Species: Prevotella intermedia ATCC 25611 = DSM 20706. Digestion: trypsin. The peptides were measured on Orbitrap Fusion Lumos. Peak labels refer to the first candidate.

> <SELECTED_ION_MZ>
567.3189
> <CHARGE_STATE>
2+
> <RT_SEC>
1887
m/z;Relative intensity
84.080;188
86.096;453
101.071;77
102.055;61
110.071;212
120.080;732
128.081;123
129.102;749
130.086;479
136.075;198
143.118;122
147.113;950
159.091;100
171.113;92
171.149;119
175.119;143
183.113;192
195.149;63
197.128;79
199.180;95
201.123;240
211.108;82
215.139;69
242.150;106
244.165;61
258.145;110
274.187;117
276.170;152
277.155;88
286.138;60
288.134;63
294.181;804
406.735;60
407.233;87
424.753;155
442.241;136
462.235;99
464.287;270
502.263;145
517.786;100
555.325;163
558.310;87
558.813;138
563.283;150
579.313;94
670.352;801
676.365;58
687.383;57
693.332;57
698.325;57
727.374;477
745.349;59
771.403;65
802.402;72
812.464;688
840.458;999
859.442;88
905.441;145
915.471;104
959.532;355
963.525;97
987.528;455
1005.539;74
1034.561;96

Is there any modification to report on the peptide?
Yes, this peptide carries deamidation on N6.

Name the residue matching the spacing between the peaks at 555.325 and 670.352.
The gap equals 115.027 and corresponds to asparagine (N) with deamidation, which has a residue mass of 115.027.

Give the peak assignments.
840.46,b8
147.11,y1
294.18,y2
670.35,b6
129.10,y1-H2O
120.08,immonium F
812.46,a8
130.09,y1-NH3
727.37,b7
987.53,b9
86.10,immonium L/I
959.53,a9
464.29,y4
84.08,immonium K-NH3
555.33,b5
424.75,y7²⁺
276.17,y2-H2O
442.24,b4
143.12,a2
258.15,a3
517.79,y9²⁺
963.53,y8
1034.56,y9
579.31,y5
171.11,b2
277.16,y2-NH3
558.31,precursor-H2O²⁺
286.14,b3

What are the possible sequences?
VADRLN[Deamidated]GIFK (prob. 0.99)

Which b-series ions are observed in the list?
b2, b3, b4, b5, b6, b7, b8 and b9.

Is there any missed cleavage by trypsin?
Cleavage did not occur after R4; the total is 1.

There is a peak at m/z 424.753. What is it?
The m/z 424.753 peak is y7²⁺, meaning the last 7 residues (RLNGIFK), charge 2+.

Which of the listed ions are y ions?
y1, y2, y4, y5, y7, y8 and y9.